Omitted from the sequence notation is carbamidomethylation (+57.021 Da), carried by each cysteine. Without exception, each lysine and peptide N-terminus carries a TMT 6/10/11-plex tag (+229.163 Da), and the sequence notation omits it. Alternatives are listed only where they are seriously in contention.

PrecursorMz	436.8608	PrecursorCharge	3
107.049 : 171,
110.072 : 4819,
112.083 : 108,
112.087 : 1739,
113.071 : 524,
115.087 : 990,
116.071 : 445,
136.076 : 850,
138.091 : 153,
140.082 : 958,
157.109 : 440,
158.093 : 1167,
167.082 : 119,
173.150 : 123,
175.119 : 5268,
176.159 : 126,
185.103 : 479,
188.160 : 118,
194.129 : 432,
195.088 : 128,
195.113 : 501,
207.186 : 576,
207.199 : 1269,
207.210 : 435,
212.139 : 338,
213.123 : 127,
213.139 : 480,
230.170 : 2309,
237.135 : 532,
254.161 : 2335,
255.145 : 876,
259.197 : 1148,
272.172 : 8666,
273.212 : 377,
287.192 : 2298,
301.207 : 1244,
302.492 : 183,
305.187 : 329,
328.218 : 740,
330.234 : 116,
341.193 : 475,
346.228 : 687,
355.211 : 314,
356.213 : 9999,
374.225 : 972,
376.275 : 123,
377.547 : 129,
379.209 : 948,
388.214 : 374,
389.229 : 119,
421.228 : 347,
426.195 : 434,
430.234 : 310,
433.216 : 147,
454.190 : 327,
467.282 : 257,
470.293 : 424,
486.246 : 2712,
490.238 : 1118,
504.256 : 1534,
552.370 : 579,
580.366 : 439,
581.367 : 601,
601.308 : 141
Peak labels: 175.119 = y1 +R; 272.172 = y2 +P; 287.192 = b1 +G; 454.190 = b2 +S(+79.97); 157.109 = y1-H2O; 158.093 = y1-NH3; 254.161 = y2-H2O; 255.145 = y2-NH3; 341.193 = y3-H3PO4; 504.256 = y4-H3PO4; 379.209 = y6-H3PO4 2+; 356.213 = b2-H3PO4; 305.187 = b4-H3PO4 2+; 259.197 = a1; 426.195 = a2; 112.087 = imm R-NH3; 136.076 = imm Y; 230.170 = intact tag
Peptide: GS(+79.97)PRYS(+79.97)PR
Probability: 99%
Formula: C47[13C]4H84N15[15N]O20P2
Monoisotopic mass: 1307.5628 Da
Error: -1.7 ppm
Matched intensity: 61%
Bond coverage: 4 of 7
Source protein: Serine/arginine-rich splicing factor 1 (SRSF1, Q07955)
Taxon: Homo sapiens
Observed mass: 1307.561 Da
Order taken from the database: P3-S6

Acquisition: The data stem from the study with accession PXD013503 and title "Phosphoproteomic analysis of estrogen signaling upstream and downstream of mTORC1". Organism: Homo sapiens. Recorded for this sample: strain: MCF-7; material: cells; mixed conditions: estrogen; estrogen plus rapamycin. The measurements were made on Q Exactive.